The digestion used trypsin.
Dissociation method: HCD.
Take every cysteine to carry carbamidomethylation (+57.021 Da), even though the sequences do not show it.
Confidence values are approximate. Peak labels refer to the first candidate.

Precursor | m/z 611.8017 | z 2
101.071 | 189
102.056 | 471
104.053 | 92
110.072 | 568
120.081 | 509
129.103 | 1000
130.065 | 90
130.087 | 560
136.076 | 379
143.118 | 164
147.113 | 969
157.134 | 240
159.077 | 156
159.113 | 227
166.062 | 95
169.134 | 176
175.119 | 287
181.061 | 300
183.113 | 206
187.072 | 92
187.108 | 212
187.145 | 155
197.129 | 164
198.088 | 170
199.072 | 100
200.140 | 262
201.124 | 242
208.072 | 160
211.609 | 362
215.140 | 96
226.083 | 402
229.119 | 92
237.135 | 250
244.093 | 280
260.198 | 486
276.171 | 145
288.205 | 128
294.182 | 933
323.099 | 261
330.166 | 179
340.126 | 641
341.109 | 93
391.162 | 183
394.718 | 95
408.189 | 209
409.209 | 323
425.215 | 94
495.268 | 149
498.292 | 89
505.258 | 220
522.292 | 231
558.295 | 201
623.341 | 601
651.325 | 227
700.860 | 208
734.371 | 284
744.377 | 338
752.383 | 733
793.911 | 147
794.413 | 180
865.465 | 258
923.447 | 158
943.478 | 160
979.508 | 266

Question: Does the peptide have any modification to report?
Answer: No reportable modification.

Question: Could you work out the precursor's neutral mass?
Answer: The calculation (m/z − 1.00728) × 2 returns 1221.589 Da.

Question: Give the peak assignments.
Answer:
  147.11 y1+ +K
  294.18 y2+ +F
  409.21 y3+ +D
  522.29 y4+ +L
  623.34 y5+ +T
  752.38 y6+ +E
  865.47 y7+ +L
  979.51 y8+ +N
  244.09 b2+ +EN
  129.10 y1-H2O+
  130.09 y1-NH3+
  276.17 y2-H2O+
  734.37 y6-H2O+
  226.08 b2-H2O+
  340.13 b3-H2O+
  341.11 b3-NH3+
  102.06 a1+
  187.15 internal-TL-CO
  197.13 internal-TL-H2O
  201.12 internal-LD-CO
  215.14 internal-TL
  229.12 internal-LD
  330.17 internal-TLD
  120.08 immonium F

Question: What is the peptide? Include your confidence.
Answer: ENNLETLDFK (high, 99%)

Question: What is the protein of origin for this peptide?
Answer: Cytosolic phospholipase A2 delta (PLA2G4D, Q86XP0), residues 469 to 478.

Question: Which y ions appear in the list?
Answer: y1, y2, y3, y4, y5, y6, y7 and y8.

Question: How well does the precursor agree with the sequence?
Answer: Calculated m/z 611.8011 implies an error of +0.9 ppm.

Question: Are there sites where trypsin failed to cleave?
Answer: Missed sites: 0.